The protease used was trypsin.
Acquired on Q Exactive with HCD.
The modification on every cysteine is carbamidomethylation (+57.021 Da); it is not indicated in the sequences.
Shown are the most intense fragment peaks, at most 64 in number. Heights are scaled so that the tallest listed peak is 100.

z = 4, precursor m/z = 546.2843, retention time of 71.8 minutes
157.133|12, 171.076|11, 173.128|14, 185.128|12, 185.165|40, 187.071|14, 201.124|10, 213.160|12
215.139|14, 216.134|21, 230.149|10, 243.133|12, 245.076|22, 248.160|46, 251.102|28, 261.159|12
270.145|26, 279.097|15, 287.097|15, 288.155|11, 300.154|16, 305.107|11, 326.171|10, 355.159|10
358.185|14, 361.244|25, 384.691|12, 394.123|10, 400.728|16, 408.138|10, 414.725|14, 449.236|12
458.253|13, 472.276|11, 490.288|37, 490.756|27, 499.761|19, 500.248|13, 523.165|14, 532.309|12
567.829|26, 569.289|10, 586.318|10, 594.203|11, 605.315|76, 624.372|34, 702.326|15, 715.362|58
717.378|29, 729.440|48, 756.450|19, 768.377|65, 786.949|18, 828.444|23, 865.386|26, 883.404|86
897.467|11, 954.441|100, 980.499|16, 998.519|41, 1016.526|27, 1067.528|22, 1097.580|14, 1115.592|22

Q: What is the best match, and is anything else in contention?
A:
1) SKIEQELSTVIADYDEITK - 99%

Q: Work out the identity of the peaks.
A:
mz,ion
248.160,y2
361.244,y3
490.288,y4
605.315,y5
768.377,y6
384.691,y6++
883.404,y7
954.441,y8
1067.528,y9
216.134,b2
586.318,b5
715.362,b6
358.185,b6++
828.444,b7
414.725,b7++
1016.526,b9
1115.592,b10
230.149,y2-H2O
472.276,y4-H2O
865.386,y7-H2O
569.289,b5-NH3
897.467,b8-H2O
449.236,b8-H2O++
998.519,b9-H2O
499.761,b9-H2O++
500.248,b9-NH3++
1097.580,b10-H2O
157.133,int. IA-CO
173.128,int. LS-CO
185.128,int. IA
185.165,int. VI-CO
187.071,int. AD
201.124,int. LS
213.160,int. VI
215.139,int. IT
243.133,int. IE
245.076,int. DE
251.102,int. DY-CO
270.145,int. STV-H2O
279.097,int. DY
288.155,int. STV
300.154,int. IAD
394.123,int. DYD
408.138,int. YDE
523.165,int. DYDE

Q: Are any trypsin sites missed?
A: 1, on the C-terminal side of K2.